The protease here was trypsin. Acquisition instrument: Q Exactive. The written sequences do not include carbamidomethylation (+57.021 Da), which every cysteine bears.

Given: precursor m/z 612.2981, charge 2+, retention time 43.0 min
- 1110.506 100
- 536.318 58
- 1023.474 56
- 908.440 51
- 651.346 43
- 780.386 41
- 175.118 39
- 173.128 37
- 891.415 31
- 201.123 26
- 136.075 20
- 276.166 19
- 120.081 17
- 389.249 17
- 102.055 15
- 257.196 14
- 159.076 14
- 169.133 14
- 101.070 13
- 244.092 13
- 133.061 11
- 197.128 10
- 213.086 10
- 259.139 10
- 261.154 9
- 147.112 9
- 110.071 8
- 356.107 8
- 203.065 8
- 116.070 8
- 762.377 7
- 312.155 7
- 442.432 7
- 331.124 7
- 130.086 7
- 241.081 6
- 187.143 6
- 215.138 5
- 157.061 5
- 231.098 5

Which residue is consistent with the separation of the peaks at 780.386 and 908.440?
The gap comes to 128.054. The residue that fits is glutamine (Q), residue mass 128.059.

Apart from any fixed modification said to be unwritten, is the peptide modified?
The answer is no.

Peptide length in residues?
10 residues.

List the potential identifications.
ISDQEDFITR - firm, 99%

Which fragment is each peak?
y(1) 175.118, y(2) 276.166, y(3) 389.249, y(4) 536.318, y(5) 651.346, y(6) 780.386, y(7) 908.440, y(8) 1023.474, y(9) 1110.506, b(2) 201.123, y(2)-NH3 259.139, y(6)-H2O 762.377, y(7)-NH3 891.415, a(2) 173.128, internal IT-CO 187.143, internal IT-H2O 197.128, internal SD 203.065, internal IT 215.138, internal DQ 244.092, internal SDQ 331.124, immonium Q 101.070, immonium E 102.055, immonium F 120.081

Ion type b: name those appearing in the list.
b2.

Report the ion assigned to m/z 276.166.
The peak at m/z 276.166 belongs to y(2), i.e. the last 2 residues (TR), charge 1+.